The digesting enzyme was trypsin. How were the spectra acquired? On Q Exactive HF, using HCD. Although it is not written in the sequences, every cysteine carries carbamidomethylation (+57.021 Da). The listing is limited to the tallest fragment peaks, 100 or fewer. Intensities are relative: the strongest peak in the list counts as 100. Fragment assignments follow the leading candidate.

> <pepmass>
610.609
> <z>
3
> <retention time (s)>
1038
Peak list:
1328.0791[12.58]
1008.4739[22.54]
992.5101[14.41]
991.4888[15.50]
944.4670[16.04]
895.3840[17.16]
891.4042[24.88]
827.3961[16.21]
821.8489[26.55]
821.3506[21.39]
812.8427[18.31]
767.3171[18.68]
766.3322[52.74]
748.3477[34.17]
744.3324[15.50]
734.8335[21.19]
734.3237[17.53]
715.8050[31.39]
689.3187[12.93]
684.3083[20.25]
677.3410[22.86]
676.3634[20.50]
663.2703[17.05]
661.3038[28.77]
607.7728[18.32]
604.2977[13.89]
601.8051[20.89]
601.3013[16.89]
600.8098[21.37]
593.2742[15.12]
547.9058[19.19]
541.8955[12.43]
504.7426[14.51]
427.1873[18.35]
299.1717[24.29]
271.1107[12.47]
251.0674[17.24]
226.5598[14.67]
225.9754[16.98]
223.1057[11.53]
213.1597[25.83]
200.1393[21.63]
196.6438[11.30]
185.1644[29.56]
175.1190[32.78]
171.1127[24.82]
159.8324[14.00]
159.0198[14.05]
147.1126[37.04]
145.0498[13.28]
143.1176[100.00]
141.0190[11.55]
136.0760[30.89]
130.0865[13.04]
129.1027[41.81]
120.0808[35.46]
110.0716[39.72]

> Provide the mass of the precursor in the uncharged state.
It is 1828.805 Da, since (m/z − 1.00728) × 3 gives that value.

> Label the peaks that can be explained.
- y1 +R, 175.1190
- y6, 744.3324
- y7 +F, 891.4042
- y10(2+) +DAH, 607.7728
- y12(2+) +SE, 715.8050
- y13(2+) +T, 766.3322
- b2 +GL, 171.1127
- b3 +Q, 299.1717
- b13(2+), 734.3237
- y14-H2O(2+), 821.3506
- y14-NH3(2+), 821.8489
- a2, 143.1176
- immonium H, 110.0716
- immonium F, 120.0808
- immonium Y, 136.0760

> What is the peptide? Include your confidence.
{"GLQTSEDAHFYAM[+15.9949]STR": 0.99}

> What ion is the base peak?
Ion a2 is the peak at m/z 143.1176: the first 2 residues (GL), charge 1+, minus CO.

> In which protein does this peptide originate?
Calreticulin (F2P81_005685, A0A6A4T7X5), residues 66 to 81 (not unique: other genes encoding it, 2).